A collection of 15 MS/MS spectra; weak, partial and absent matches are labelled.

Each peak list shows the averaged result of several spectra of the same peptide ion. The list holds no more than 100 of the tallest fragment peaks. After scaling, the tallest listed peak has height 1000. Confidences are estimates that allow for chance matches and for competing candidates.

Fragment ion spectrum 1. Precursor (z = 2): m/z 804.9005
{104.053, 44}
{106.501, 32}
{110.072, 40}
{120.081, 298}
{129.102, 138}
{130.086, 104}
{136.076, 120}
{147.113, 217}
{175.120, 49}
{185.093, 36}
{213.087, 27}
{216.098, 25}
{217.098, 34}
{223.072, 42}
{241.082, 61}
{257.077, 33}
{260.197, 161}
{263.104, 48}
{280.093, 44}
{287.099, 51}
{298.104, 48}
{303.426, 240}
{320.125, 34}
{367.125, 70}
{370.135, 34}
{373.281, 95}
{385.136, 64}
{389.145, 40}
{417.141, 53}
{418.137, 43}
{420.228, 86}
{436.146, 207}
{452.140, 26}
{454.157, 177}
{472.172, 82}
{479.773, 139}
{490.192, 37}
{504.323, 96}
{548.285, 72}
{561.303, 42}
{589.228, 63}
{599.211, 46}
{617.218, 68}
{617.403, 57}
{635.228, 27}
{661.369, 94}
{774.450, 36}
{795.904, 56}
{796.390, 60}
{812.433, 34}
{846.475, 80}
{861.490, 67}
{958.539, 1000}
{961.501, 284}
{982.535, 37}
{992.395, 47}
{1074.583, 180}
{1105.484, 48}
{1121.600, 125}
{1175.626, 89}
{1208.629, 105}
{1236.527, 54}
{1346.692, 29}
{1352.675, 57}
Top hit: FN[Deamidated]GNTLDNDIMLIK
Match probability: 99%
Other candidates: n/a
Modifications: deamidation on N2
Explained intensity: 39%
Assignments: y1 (147.113) | y2 (260.197) | y3 (373.281) | y4 (504.323) | y5 (617.403) | y7 (846.475) | y8 (961.501) | y9 (1074.583) | y10 (1175.626) | y12 (1346.692) | b2 (263.104) | b3 (320.125) | b9 (992.395) | b10 (1105.484) | b11 (1236.527) | y1-H2O (129.102) | y1-NH3 (130.086) | b4-NH3 (417.141) | parent-H2O++ (795.904) | parent-NH3++ (796.390) | internal N[Deamidated]GN (287.099) | M immonium (104.053) | F immonium (120.081)

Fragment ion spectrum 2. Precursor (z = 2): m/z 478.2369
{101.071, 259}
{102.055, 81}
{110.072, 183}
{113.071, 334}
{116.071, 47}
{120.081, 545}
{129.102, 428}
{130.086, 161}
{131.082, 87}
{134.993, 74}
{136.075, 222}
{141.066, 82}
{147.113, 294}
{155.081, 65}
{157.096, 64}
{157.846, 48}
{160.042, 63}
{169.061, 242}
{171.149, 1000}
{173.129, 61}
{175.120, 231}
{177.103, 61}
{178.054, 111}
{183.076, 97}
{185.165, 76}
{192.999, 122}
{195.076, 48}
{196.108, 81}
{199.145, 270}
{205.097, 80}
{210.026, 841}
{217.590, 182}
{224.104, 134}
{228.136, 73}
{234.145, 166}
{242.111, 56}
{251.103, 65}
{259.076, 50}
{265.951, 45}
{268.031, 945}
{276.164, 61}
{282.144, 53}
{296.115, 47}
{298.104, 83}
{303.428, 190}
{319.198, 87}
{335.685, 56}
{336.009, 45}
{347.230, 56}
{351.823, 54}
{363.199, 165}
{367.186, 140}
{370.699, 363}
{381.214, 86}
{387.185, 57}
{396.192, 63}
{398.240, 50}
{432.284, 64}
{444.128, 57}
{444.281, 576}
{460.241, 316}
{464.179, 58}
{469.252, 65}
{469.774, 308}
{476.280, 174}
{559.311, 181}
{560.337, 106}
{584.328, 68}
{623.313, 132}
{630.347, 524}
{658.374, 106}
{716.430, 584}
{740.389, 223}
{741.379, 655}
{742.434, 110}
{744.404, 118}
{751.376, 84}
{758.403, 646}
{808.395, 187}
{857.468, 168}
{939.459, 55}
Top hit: FGQM[Oxidation]LSTR
Match probability: 90%
Other candidates: n/a
Modifications: oxidation on M4
Explained intensity: 16%
Assignments: y1 (175.120) | y2 (276.164) | y3 (363.199) | y4 (476.280) | y5 (623.313) | y6 (751.376) | y7 (808.395) | b2 (205.097) | y5-CH4SO (559.311) | y6-H2O++ (367.186) | y7-CH4SO (744.404) | y7-NH3++ (396.192) | a2 (177.103) | Q immonium (101.071) | F immonium (120.081)

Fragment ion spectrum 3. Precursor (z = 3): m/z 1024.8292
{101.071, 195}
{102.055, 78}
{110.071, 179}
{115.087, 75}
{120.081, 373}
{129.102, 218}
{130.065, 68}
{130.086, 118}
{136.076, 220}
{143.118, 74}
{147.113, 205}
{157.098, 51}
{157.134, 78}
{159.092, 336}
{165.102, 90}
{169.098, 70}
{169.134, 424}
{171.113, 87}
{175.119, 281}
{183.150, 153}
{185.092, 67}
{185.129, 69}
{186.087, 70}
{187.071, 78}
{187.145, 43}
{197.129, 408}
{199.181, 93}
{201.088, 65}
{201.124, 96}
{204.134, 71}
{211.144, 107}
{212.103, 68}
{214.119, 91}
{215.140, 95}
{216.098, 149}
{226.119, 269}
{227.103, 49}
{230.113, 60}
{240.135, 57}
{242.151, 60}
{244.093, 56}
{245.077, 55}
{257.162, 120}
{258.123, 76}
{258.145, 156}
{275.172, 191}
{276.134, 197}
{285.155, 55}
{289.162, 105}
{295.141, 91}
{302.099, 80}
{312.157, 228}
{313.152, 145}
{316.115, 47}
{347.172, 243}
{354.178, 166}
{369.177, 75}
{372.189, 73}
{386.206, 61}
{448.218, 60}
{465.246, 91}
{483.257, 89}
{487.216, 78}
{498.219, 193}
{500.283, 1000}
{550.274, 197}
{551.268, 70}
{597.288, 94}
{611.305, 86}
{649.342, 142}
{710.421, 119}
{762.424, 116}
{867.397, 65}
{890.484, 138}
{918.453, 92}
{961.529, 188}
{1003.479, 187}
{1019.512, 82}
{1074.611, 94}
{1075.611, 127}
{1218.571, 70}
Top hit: FQAMIDSGN[Deamidated]IPSQYTESQLAQLVFNNR
Match probability: 90%
Other candidates: n/a
Modifications: deamidation on N9
Explained intensity: 26%
Assignments: y1 (175.119) | y2 (289.162) | y4 (550.274) | y5 (649.342) | y6 (762.424) | y7 (890.484) | y8 (961.529) | y9 (1074.611) | b2 (276.134) | b3 (347.172) | b2-H2O (258.123) | internal PSQ-H2O (295.141) | internal PSQ (313.152) | Q immonium (101.071) | E immonium (102.055) | F immonium (120.081) | Y immonium (136.076)

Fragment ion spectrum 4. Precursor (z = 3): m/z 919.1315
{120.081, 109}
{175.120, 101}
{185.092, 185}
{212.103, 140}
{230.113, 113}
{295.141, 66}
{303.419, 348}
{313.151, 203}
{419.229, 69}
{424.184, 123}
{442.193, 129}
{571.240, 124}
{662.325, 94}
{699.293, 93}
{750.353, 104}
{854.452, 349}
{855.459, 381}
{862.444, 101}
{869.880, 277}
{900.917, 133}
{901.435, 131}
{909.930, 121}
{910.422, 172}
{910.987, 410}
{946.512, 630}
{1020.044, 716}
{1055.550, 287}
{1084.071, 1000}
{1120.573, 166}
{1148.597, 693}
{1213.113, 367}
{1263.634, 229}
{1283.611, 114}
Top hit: GATTEEGAFALSRPLQAGAFNYTLNR
Match probability: 90%
Other candidates: n/a
Modifications: none
Explained intensity: 66%
Assignments: y1 (175.120) | y15++ (854.452) | y16++ (910.987) | y17++ (946.512) | y18++ (1020.044) | y20++ (1084.071) | y21++ (1148.597) | y22++ (1213.113) | y23++ (1263.634) | b3 (230.113) | b3-H2O (212.103) | b4-H2O (313.151) | b5-H2O (442.193) | b6-H2O (571.240) | b8-H2O (699.293) | internal FALS (419.229) | F immonium (120.081)

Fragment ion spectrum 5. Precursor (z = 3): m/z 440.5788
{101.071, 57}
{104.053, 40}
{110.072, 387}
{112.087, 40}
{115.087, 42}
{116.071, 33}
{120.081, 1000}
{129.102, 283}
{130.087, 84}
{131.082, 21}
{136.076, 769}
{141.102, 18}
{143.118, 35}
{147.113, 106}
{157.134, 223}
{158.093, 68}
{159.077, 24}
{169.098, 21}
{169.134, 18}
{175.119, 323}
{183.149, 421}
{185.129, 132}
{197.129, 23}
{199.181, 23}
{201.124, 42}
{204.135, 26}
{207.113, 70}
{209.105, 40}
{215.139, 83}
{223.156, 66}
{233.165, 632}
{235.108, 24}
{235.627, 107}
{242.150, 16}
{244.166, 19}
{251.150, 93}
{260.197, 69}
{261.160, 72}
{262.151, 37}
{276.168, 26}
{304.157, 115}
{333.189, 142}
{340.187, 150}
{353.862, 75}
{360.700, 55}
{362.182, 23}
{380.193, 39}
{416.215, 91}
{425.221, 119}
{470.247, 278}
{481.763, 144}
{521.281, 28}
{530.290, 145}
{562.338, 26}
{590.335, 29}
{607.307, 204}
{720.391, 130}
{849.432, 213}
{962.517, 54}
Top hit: FIPIELHHASR
Match probability: 99%
Other candidates: n/a
Modifications: none
Explained intensity: 64%
Assignments: y1 (175.119) | y2 (262.151) | y3 (333.189) | y4 (470.247) | y4++ (235.627) | y5 (607.307) | y5++ (304.157) | y6 (720.391) | y6++ (360.700) | y7 (849.432) | y7++ (425.221) | y8 (962.517) | y8++ (481.763) | y9++ (530.290) | y9+++ (353.862) | b2 (261.160) | y1-NH3 (158.093) | y7-H2O++ (416.215) | y9-H2O++ (521.281) | a2 (233.165) | internal AS-CO (131.082) | internal AS (159.077) | internal HA (209.105) | internal LH-CO (223.156) | internal LH (251.150) | internal PIE (340.187) | internal ELH-H2O (362.182) | internal ELH (380.193) | internal PIELH (590.335) | H immonium (110.072) | R-NH3 immonium (112.087) | F immonium (120.081)

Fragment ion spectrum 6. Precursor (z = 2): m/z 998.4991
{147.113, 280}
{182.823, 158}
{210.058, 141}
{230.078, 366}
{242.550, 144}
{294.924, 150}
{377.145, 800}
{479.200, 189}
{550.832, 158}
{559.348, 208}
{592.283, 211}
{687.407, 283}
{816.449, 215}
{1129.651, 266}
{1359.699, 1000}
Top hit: FN[Deamidated]NFIN[Deamidated]DSLLEGAIDALK
Match probability: 50%
Other candidates: FNN[Deamidated]FIN[Deamidated]DSLLEGAIDALK, probability 40%
Assignments for the leading candidate: y1 (147.113) | y5 (559.348) | y7 (687.407) | y8 (816.449) | y11 (1129.651) | y13 (1359.699) | b3 (377.145) | internal N[Deamidated]N (230.078)

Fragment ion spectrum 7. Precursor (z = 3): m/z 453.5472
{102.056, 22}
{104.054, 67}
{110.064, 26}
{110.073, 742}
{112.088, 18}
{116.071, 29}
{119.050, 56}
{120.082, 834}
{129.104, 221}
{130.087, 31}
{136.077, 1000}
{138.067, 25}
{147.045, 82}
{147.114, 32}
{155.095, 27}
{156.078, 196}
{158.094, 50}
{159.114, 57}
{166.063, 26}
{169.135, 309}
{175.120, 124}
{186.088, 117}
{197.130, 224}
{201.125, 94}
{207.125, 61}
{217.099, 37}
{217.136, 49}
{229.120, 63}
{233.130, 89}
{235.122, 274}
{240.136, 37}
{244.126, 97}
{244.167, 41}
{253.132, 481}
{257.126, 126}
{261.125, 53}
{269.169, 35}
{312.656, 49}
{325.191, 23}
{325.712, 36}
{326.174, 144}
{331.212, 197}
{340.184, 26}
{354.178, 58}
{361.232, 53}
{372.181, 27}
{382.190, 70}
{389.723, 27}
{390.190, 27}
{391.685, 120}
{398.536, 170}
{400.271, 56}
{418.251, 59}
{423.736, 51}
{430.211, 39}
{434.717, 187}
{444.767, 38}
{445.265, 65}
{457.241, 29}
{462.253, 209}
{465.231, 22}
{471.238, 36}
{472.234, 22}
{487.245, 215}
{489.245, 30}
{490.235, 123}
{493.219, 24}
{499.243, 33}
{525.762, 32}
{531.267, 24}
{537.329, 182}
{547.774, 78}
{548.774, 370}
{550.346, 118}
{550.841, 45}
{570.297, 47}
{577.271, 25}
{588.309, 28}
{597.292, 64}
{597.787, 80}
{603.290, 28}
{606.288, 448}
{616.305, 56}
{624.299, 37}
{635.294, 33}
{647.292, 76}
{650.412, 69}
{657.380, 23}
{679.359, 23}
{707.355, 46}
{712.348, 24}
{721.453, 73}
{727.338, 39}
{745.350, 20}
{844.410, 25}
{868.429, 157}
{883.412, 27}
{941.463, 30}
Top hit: FDGRGNYSMGVR
Match probability: 99%
Other candidates: n/a
Modifications: none
Explained intensity: 33%
Assignments: y1 (175.120) | y3 (331.212) | y4 (462.253) | y6 (712.348) | y8 (883.412) | y10++ (548.774) | y11++ (606.288) | b6 (647.292) | y1-NH3 (158.094) | M immonium (104.054) | R-NH3 immonium (112.088) | F immonium (120.082) | Y immonium (136.077)

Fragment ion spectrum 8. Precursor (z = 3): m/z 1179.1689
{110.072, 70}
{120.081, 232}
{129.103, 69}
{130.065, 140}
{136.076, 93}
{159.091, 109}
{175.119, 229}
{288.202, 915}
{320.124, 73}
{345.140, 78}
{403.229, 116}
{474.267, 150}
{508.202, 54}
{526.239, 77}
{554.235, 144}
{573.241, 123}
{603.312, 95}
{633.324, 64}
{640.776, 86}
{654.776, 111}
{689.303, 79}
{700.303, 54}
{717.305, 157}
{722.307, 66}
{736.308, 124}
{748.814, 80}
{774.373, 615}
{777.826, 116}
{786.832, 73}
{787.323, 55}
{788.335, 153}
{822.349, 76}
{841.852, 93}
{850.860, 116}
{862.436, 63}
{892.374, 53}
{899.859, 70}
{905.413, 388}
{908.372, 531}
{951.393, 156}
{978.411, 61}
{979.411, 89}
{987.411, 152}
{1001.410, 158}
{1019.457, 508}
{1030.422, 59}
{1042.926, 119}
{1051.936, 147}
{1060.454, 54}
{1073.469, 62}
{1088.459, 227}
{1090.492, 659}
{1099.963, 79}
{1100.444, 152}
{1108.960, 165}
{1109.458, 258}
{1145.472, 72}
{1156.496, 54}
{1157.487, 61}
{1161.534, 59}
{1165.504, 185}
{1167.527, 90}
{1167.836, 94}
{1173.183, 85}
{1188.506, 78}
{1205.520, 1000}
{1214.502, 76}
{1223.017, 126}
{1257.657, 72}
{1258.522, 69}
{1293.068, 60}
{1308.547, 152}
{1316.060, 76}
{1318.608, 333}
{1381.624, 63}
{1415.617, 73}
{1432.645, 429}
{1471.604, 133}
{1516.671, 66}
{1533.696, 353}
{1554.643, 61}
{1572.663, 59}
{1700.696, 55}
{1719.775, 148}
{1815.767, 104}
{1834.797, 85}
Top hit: GDFPHYAYHGYYTQDWTN[Deamidated]LDANMGNEADLR
Match probability: 99%
Other candidates: n/a
Modifications: deamidation on N18
Explained intensity: 75%
Assignments: y1 (175.119) | y2 (288.202) | y3 (403.229) | y4 (474.267) | y5 (603.312) | y7 (774.373) | y8 (905.413) | y9 (1019.457) | y10 (1090.492) | y11 (1205.520) | y12 (1318.608) | y22++ (1293.068) | b3 (320.124) | b5 (554.235) | b6 (717.305) | b7 (788.335) | b8 (951.393) | b9 (1088.459) | b10 (1145.472) | b10++ (573.241) | b11 (1308.547) | b11++ (654.776) | b12 (1471.604) | b12++ (736.308) | b13 (1572.663) | b13++ (786.832) | b14 (1700.696) | b14++ (850.860) | b15++ (908.372) | b16++ (1001.410) | b17++ (1051.936) | b18++ (1109.458) | b22++ (1316.060) | y10-NH3 (1073.469) | y11-NH3 (1188.506) | y13-H2O (1415.617) | y14-H2O (1516.671) | b13-H2O (1554.643) | b13-H2O++ (777.826) | b14-H2O++ (841.852) | b15-NH3++ (899.859) | b17-H2O++ (1042.926) | b18-H2O++ (1100.444) | b19-NH3++ (1157.487) | b20-H2O++ (1214.502) | a5 (526.239) | a6 (689.303) | a9 (1060.454) | internal TQD (345.140) | internal YTQD (508.202) | H immonium (110.072) | F immonium (120.081) | Y immonium (136.076) | W immonium (159.091) | b13++ isotope (787.323)

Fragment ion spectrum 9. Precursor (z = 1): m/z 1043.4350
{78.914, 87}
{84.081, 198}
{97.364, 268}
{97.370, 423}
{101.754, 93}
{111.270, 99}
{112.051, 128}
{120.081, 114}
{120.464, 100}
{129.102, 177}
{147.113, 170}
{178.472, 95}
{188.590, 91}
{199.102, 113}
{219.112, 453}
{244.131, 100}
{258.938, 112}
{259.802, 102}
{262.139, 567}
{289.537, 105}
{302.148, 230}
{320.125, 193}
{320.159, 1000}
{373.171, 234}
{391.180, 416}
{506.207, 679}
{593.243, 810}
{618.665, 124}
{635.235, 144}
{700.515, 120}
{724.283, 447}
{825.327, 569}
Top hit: FATMSDEDK
Match probability: 99%
Other candidates: n/a
Modifications: none
Explained intensity: 72%
Assignments: y1 (147.113) | y2 (262.139) | y3 (391.180) | y4 (506.207) | y5 (593.243) | y6 (724.283) | y7 (825.327) | b2 (219.112) | b3 (320.159) | y1-H2O (129.102) | y2-H2O (244.131) | y3-H2O (373.171) | internal TMS (320.125) | K-NH3 immonium (84.081) | F immonium (120.081)

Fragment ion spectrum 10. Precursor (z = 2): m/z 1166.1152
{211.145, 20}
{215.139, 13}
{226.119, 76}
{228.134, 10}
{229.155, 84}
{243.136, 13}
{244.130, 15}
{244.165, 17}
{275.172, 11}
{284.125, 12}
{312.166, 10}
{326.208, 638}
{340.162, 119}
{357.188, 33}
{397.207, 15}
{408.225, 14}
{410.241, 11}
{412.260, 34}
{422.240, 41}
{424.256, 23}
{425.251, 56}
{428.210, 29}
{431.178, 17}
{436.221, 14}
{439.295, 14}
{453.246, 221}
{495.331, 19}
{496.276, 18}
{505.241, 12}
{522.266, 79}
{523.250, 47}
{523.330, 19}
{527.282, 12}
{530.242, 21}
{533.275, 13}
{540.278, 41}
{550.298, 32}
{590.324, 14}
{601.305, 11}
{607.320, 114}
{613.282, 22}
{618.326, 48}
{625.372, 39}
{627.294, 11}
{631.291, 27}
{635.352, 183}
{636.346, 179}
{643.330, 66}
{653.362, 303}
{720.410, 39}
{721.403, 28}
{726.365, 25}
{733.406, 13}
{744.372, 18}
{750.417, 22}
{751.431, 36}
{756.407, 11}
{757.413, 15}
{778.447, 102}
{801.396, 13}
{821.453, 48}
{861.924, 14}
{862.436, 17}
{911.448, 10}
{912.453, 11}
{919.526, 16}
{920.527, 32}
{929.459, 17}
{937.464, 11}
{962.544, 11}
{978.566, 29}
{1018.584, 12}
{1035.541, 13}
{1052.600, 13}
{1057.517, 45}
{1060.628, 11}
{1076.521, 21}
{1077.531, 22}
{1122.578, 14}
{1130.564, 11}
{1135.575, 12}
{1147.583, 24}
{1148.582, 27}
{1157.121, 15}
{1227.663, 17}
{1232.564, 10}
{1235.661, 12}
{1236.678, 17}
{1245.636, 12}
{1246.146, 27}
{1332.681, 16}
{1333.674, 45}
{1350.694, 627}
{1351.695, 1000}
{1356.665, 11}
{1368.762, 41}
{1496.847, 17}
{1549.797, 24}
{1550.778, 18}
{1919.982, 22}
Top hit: EYDTNVLKPFQEVLKDPAPK
Match probability: 90%
Other candidates: n/a
Modifications: none
Explained intensity: 26%
Assignments: y2 (244.165) | y4 (412.260) | y5 (527.282) | y11++ (636.346) | y12 (1368.762) | y13 (1496.847) | y17++ (962.544) | b16 (1919.982) | y7-NH3 (751.431) | y9-H2O (978.566) | y12-NH3 (1351.695) | b18-H2O++ (1035.541) | parent-H2O++ (1157.121) | internal DPA (284.125) | internal PFQEV (601.305)

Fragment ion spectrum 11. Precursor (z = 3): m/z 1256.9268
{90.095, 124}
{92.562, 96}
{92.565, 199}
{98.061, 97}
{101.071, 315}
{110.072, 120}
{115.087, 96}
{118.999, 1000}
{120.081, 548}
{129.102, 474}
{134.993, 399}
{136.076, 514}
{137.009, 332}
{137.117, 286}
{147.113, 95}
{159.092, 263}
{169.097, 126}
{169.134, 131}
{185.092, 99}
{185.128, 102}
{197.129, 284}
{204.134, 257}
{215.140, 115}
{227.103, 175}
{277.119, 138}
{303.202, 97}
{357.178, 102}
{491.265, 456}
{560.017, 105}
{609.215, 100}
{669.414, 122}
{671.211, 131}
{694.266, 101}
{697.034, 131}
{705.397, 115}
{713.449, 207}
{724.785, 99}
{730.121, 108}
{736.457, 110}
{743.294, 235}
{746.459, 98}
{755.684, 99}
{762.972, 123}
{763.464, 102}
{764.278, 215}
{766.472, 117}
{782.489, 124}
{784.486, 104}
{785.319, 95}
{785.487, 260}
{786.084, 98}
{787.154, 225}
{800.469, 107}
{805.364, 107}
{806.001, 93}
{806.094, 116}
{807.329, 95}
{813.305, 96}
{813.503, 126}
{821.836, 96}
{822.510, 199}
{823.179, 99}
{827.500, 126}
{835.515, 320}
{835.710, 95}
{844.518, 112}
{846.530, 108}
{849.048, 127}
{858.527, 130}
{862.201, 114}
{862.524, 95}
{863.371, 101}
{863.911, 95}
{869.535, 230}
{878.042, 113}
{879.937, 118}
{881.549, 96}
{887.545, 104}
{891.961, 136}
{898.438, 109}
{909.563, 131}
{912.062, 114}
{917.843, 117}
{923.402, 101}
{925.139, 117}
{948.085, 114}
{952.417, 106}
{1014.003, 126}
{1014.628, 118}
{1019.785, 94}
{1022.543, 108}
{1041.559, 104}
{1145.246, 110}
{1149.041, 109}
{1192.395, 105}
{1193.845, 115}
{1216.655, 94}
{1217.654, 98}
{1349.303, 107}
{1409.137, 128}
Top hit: FSLN[Deamidated]CPEAN[Deamidated]LSEWEQVIFEEANPVSEVTIGMVGK
Match probability: 35%
Other candidates: FSLN[Deamidated]CPEANLSEWEQVIFEEAN[Deamidated]PVSEVTIGMVGK, probability 20%
Assignments for the leading candidate: y1 (147.113) | y2 (204.134) | y3 (303.202) | y5 (491.265) | y7 (705.397) | y12 (1216.655) | y1-H2O (129.102) | Q immonium (101.071) | F immonium (120.081) | W immonium (159.092) | y12 isotope (1217.654)

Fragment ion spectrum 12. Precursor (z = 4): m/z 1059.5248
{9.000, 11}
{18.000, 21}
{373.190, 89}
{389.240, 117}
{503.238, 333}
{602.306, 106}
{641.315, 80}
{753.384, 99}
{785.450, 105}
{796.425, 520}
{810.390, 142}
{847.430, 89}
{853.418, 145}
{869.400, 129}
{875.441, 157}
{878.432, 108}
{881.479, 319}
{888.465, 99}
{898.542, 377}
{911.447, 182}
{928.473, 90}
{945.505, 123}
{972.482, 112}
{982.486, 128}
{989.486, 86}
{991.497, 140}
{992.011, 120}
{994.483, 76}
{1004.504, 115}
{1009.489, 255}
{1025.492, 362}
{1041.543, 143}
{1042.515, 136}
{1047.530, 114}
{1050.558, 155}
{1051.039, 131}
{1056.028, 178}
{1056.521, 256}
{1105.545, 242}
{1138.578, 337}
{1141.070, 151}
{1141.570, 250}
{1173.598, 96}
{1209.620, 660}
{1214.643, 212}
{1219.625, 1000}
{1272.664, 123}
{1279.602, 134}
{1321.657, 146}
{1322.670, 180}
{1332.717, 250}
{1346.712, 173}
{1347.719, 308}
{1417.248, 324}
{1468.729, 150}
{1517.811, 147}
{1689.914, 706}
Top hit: ETC[Carbamidomethyl]HEVLKELGTKDDLLEVAM[Oxidation]ELENIALNDPYFIEK
Match probability: 90%
Other candidates: n/a
Modifications: carbamidomethylation on C3 and oxidation on M21
Explained intensity: 41%
Assignments: y3 (389.240) | y6 (796.425) | y7 (911.447) | y8 (1025.492) | y9 (1138.578) | y10 (1209.620) | y11 (1322.670) | b7 (869.400) | b15++ (878.432) | b17++ (991.497) | b18++ (1056.028) | b19++ (1105.545) | b20++ (1141.070) | b26+++ (1009.489) | y17-H2O++ (1004.504) | b11-NH3 (1279.602) | b17-H2O++ (982.486) | b18-NH3++ (1047.530) | b17++ isotope (992.011) | b18++ isotope (1056.521) | b20++ isotope (1141.570)

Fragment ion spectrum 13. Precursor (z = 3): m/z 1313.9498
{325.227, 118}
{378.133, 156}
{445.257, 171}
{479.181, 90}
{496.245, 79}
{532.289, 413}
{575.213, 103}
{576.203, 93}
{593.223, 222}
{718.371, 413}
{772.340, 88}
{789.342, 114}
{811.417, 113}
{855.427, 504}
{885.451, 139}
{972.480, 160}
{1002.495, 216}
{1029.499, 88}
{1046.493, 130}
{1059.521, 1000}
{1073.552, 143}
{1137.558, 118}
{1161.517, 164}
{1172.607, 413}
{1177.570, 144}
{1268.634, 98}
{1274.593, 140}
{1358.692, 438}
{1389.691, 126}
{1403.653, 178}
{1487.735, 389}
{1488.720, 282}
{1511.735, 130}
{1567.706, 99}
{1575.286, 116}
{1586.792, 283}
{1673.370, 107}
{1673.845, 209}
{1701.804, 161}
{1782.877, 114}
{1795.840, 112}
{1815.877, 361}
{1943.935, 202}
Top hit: FDDTN[Deamidated]PVKEDIEYVESIKN[Deamidated]DVEWLGFHWSGNVR
Match probability: 99%
Other candidates: n/a
Modifications: deamidation on N5 and deamidation on N19
Explained intensity: 68%
Assignments: y4 (445.257) | y5 (532.289) | y6 (718.371) | y7 (855.427) | y8 (1002.495) | y9 (1059.521) | y10 (1172.607) | y11 (1358.692) | y12 (1487.735) | y13 (1586.792) | y14 (1701.804) | y19++ (1137.558) | y21++ (1268.634) | y23++ (1389.691) | y25++ (1511.735) | y28++ (1673.845) | b3 (378.133) | b4 (479.181) | b13 (1567.706) | b15 (1795.840) | b5-H2O (576.203) | internal PVK (325.227) | y12 isotope (1488.720)

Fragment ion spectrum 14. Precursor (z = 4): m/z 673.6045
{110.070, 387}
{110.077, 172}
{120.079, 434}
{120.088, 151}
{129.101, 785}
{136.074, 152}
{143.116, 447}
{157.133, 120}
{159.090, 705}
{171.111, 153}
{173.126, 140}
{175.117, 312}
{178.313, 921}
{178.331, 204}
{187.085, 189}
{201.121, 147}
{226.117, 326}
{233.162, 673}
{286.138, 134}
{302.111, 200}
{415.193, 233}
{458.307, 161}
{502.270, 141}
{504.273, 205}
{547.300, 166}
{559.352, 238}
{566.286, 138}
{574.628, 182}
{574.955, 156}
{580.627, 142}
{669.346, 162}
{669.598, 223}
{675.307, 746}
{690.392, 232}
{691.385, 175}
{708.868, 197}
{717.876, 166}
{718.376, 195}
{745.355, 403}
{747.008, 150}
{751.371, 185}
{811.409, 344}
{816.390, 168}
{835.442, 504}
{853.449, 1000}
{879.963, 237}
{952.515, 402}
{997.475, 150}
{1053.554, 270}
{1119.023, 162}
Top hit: FIKDEN[Deamidated]GKPQVPFHTVYMTGLIR
Match probability: 99%
Other candidates: n/a
Modifications: deamidation on N6
Explained intensity: 58%
Assignments: y1 (175.117) | y4 (458.307) | y5 (559.352) | y6 (690.392) | y7 (853.449) | y8 (952.515) | y9 (1053.554) | y11++ (669.346) | y12++ (717.876) | y15++ (879.963) | b4 (504.273) | b13++ (751.371) | b15+++ (580.627) | b19+++ (745.355) | y7-H2O (835.442) | y12-H2O++ (708.868) | b14-NH3++ (811.409) | a2 (233.162) | internal GL-CO (143.116) | internal GL (171.111) | internal TV-CO (173.126) | internal TV (201.121) | internal PQ (226.117) | H immonium (110.070) | F immonium (120.079) | Y immonium (136.074) | y6 isotope (691.385) | y12++ isotope (718.376)

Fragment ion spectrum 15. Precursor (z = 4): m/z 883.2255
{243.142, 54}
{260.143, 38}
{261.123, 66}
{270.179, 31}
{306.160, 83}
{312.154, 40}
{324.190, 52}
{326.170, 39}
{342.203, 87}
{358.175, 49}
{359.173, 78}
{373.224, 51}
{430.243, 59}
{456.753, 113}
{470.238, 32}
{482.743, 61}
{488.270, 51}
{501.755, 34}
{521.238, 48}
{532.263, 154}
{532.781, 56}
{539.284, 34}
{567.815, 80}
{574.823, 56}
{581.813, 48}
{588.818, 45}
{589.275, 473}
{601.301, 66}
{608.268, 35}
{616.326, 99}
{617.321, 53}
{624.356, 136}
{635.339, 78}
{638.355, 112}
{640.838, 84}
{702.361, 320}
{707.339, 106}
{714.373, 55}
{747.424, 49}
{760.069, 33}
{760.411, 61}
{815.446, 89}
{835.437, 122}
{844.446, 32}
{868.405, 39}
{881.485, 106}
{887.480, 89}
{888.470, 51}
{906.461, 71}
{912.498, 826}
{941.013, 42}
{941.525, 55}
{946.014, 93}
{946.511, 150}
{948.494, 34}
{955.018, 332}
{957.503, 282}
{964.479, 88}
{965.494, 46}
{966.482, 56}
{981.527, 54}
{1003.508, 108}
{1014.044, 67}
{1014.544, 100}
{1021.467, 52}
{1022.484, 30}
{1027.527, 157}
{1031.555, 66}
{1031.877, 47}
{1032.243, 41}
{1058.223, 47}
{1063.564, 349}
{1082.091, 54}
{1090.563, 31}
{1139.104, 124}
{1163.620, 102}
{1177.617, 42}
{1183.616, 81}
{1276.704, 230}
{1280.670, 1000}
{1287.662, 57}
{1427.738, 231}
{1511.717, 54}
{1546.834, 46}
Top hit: EVIPPYYSVKEVVLPFNKFPGVDPLLGPEMR
Match probability: 99%
Other candidates: n/a
Modifications: none
Explained intensity: 55%
Assignments: y2 (306.160) | y5 (589.275) | y6 (702.361) | y7 (815.446) | y8 (912.498) | y8++ (456.753) | y9 (1027.527) | y11 (1183.616) | y12 (1280.670) | y12++ (640.838) | y13 (1427.738) | y13++ (714.373) | y15++ (835.437) | y17++ (957.503) | y18++ (1014.044) | b3 (342.203) | b10++ (588.818) | y17-H2O++ (948.494) | b3-H2O (324.190) | b11-H2O (1287.662) | internal NK (243.142) | internal PY (261.123) | internal VDP (312.154) | internal DPL (326.170) | internal PPY (358.175) | internal PFN (359.173) | internal KFP (373.224) | internal KFPG (430.243) | internal PPYY (521.238) | internal PPYYS (608.268) | internal PPYYSV (707.339) | y18++ isotope (1014.544)

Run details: The origin of the sample is Escherichia coli. Precursor fragmentation: HCD.